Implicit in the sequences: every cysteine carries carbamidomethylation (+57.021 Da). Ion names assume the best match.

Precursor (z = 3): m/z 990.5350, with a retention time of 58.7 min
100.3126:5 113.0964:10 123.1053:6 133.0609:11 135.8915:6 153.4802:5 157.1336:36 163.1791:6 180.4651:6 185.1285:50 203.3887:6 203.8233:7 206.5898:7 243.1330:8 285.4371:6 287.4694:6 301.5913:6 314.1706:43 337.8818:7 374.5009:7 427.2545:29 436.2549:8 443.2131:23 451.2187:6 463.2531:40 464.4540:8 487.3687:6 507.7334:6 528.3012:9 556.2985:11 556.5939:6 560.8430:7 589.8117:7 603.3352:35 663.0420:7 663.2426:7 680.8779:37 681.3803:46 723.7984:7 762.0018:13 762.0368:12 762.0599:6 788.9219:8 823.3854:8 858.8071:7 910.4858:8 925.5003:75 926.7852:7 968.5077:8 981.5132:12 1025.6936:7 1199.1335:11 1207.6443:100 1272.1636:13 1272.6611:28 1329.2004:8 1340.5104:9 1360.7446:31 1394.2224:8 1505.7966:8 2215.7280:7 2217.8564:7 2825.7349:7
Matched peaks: 603.3352 (y5); 925.5003 (y8); 463.2531 (y8 2+); 1360.7446 (y13); 680.8779 (y13 2+); 981.5132 (y20 2+); 1207.6443 (y24 2+); 1272.1636 (y25 2+); 185.1285 (b2); 314.1706 (b3); 427.2545 (b4); 556.2985 (b5); 1199.1335 (y24-NH3 2+); 157.1336 (a2); 528.3012 (a5); 243.1330 (internal LE); 436.2549 (internal PPGLA); 681.3803 (y13 2+ iso1); 1272.6611 (y25 2+ iso1)
Leading candidate: ALELEPLELEGSLAGSPPGLAPPQPPPHR [high]
Modifications: none | Chemical formula: C134H213N35O41 | Monoisotopic mass: 2968.5658 Da | Matched intensity: 65% | Protein's organism: Homo sapiens | Precursor neutral mass: 2968.583 Da | Residues the ladder does not order: A1-L2, P6-L9, E10-S16, P17-A21, P22-Q24, P25-R29

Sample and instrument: The sample is from Homo sapiens. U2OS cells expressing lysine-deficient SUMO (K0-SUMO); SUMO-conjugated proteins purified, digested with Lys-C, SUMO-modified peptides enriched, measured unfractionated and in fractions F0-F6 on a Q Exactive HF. Conditions of this sample: strain: U2OS; material: cells; extract: SUMO-modified peptides enriched; method: Q Exactive HF, fractionated; fraction: fraction 5. Method used for fragmentation: HCD.